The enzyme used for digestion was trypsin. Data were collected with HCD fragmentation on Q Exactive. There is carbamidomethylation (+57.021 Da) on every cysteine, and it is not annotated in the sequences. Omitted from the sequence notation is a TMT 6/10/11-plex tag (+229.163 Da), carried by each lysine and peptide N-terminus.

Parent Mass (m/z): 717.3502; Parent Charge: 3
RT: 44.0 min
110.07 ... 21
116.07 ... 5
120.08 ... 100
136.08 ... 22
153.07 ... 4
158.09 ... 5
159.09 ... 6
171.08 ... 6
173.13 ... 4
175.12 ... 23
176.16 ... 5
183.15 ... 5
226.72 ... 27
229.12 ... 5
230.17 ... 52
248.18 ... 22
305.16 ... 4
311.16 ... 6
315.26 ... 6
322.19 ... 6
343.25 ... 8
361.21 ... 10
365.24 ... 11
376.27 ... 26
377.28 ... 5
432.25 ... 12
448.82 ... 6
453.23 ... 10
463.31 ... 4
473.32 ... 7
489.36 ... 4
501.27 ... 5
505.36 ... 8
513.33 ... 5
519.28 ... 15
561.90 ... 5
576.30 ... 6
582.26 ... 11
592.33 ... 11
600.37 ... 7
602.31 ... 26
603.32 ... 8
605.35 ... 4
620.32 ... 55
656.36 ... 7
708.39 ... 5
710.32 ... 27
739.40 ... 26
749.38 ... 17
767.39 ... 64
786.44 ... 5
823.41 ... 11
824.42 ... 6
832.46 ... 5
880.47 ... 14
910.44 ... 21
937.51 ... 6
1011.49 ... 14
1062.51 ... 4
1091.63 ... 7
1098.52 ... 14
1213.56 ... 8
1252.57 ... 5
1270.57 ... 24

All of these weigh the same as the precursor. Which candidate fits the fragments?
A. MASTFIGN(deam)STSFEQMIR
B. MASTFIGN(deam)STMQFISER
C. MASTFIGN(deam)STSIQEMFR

Candidate C. The number of matched b and y ions is 14 for A, 13 for B and 18 for C.

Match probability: 99%
Ions assigned: 175.12 = y1, 322.19 = y2, 453.23 = y3, 582.26 = y4, 710.32 = y5, 823.41 = y6, 910.44 = y7, 1011.49 = y8, 1098.52 = y9, 1213.56 = y10, 1270.57 = y11, 361.21 = b1, 432.25 = b2, 519.28 = b3, 620.32 = b4, 767.39 = b5, 880.47 = b6, 937.51 = b7, 158.09 = y1-NH3, 305.16 = y2-NH3, 1252.57 = y11-H2O, 501.27 = b3-H2O, 602.31 = b4-H2O, 749.38 = b5-H2O, 592.33 = a4, 739.40 = a5, 120.08 = immonium F, 230.17 = intact tag, 603.32 = b4-H2O 13C, 824.42 = y6 13C